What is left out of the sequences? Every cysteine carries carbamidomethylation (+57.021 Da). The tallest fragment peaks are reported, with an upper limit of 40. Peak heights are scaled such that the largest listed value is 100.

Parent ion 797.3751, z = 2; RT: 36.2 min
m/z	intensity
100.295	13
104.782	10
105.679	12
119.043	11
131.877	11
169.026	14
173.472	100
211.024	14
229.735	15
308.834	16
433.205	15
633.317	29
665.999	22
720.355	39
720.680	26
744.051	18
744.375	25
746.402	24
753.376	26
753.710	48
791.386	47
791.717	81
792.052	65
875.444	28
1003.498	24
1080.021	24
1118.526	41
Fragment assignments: y3 at 433.205, y5 at 633.317, y6 at 746.402, y7 at 875.444, y8 at 1003.498, y9 at 1118.526
Best match: SVASMDQELTVEER (prob. 90%)
Mods: none
Elemental formula: C64H108N18O27S
Theoretical neutral mass: 1592.7352 Da
Bonds covered: 6 of 13
Species: Schizosaccharomyces japonicus

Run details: The biological material was derived from Schizosaccharomyces japonicus. Conditions of this sample: material: vegetative cells; genotype: Pab2-TurboID fusion; treatment: bait: Pab2-TurboID proximity labeling; extract: streptavidin enrichment of biotinylated proteins. The protease used was trypsin. Note that the data were acquired on Orbitrap Fusion with HCD fragmentation.